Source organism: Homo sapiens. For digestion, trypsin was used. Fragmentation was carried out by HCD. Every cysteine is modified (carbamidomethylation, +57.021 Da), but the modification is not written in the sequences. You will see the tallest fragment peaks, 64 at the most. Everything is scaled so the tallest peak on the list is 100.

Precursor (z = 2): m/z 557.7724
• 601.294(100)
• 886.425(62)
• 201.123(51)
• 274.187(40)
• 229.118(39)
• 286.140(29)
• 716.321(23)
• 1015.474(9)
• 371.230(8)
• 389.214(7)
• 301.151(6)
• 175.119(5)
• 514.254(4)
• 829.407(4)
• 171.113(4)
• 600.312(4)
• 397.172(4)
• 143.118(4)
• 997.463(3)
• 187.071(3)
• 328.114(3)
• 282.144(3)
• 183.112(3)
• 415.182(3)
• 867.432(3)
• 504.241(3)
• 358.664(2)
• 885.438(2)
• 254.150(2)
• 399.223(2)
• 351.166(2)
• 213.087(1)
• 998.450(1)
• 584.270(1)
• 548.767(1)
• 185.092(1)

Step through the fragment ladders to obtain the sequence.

Since the precursor at m/z 557.7724 has charge 2+, its neutral mass is 1113.530 Da.

Starting from water plus a proton (19.018), the y series reads from the C-terminus:
y1 175.119: +156.101 = R
y2 274.187: +99.068 = V
y3 389.214: +115.027 = maybe D
y4 504.241: +115.027 = D
y5 601.294: +97.053 = P
y6 716.321: +115.027 = D
y7 829.407: +113.086 = L/I
y8 886.425: +57.018 = G
y9 1015.474: +129.049 = E
Delta mass, final y ion to intact peptide (MH+): 99.06 = V

b series from the N-terminal end, starting value H+ (1.007):
b2 229.118: +228.111 = possibly D + L/I, or E + V, or M + P (order not shown)
b3 286.140: +57.022 = G
b4 399.223: +113.083 = L/I
b5 514.254: +115.031 = D

The steps fix VEGLDPD[115.027 Da]VR, where a mass stands for residues that they leave open. I and L are not distinguished.

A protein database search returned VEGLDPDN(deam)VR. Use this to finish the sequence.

N(deam) weighs 115.027, for the gap of 115.027.
The peptide's calculated mass is 1113.530 Da.

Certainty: 0.99
Peak labels: 143.12 internal GL-CO, 171.11 internal GL, 175.12 y1, 185.09 internal DP-CO, 187.07 internal EG, 201.12 a2, 213.09 internal DP, 229.12 b2, 274.19 y2, 286.14 b3, 301.15 y5++, 328.11 internal DPD, 358.66 y6++, 371.23 a4, 389.21 y3, 399.22 b4, 415.18 internal EGLD, 504.24 y4, 514.25 b5, 548.77 p-H2O++, 584.27 y5-NH3, 601.29 y5, 716.32 y6, 829.41 y7, 886.43 y8, 997.46 y9-H2O, 998.45 y9-NH3, 1015.47 y9